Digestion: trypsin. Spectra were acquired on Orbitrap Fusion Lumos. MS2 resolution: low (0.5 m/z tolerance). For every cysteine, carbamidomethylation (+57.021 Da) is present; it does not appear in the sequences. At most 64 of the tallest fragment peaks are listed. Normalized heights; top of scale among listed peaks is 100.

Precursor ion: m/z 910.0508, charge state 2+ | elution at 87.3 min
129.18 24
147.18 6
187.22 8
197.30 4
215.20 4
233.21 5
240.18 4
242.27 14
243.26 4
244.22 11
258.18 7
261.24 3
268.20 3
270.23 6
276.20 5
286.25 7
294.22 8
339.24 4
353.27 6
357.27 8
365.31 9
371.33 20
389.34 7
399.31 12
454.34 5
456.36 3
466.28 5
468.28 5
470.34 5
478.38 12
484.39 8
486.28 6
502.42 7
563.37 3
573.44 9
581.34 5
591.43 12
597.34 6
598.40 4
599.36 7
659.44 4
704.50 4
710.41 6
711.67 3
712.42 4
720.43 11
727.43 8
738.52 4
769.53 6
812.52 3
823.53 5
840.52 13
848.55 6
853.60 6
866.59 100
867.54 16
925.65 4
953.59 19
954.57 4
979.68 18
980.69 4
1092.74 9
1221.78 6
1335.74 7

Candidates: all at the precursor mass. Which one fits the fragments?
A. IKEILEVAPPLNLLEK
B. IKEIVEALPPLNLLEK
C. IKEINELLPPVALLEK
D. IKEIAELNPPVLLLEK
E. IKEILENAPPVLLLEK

Option: C; peptide: IKEINELLPPVALLEK. The b and y ion matches total 11 for A, 11 for B, 20 for C, 12 for D and 15 for E.

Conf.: 99%
Matched peaks:
y1-H2O	129.18
y1	147.18
b2	242.27
y2-H2O	258.18
y2	276.20
b3-H2O	353.27
b3	371.33
y3	389.34
a4	456.36
b4-H2O	466.28
b4	484.39
y4	502.42
y5	573.44
b5-NH3	581.34
b5	598.40
b6-NH3	710.41
b6	727.43
y7	769.53
a7	812.52
b7-NH3	823.53
b7	840.52
y8-H2O	848.55
y15 2+	853.60
y8	866.59
y8 isotope	867.54
a8	925.65
b8	953.59
b8 isotope	954.57
y9	979.68
y9 isotope	980.69
y10	1092.74
y11	1221.78